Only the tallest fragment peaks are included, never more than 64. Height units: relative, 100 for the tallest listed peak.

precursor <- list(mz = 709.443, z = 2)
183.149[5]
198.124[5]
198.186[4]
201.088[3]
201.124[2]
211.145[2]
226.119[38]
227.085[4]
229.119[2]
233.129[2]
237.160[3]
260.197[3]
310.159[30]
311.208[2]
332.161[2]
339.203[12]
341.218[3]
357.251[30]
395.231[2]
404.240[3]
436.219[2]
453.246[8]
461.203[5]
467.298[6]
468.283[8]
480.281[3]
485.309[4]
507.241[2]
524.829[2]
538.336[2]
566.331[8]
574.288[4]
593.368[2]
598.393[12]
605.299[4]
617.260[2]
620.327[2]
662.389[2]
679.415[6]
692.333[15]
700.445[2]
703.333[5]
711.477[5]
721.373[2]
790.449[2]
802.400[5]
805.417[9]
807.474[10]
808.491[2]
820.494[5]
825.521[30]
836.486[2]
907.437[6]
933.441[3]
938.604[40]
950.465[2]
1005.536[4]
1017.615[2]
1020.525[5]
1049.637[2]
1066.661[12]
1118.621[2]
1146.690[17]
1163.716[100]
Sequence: (fo)-LLPQINILQPIK
Probability correct: 90%
Not ruled out: -
Theoretical neutral mass: 1416.8704 Da | Explained intensity: 70% | Backbone bonds with an ion: 9 of 11 | Taxon: Saccharomyces cerevisiae
What each peak is: 1163.716: y10, 938.604: y8, 226.119: int PQ, 825.521: y7, 357.251: y3, 1146.690: y10-NH3, 1066.661: y9, 339.203: int LPQ, 598.393: y5, 453.246: int PQIN, 566.331: int PQINI, 468.283: y4-NH3, 679.415: int PQINIL, 467.298: y4-H2O, 198.124: int PQ-CO, 711.477: y6, 820.494: b7, 183.149: int LP-CO, 485.309: y4, 341.218: int INI, 237.160: b2-H2O, 480.281: b4, 260.197: y2, 211.145: int LP, 1049.637: y9-NH3, 593.368: b5, 808.491: y7-NH3, 700.445: precursor-H2O²⁺

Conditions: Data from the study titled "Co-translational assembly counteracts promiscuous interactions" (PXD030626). Organism(s): Saccharomyces cerevisiae. Experimental condition: material: affinity pull-down eluate. Digestion of the proteins employed trypsin. Recorded on Orbitrap Fusion Lumos. Fragments with a clear isotope pattern were recalculated as singly charged ions.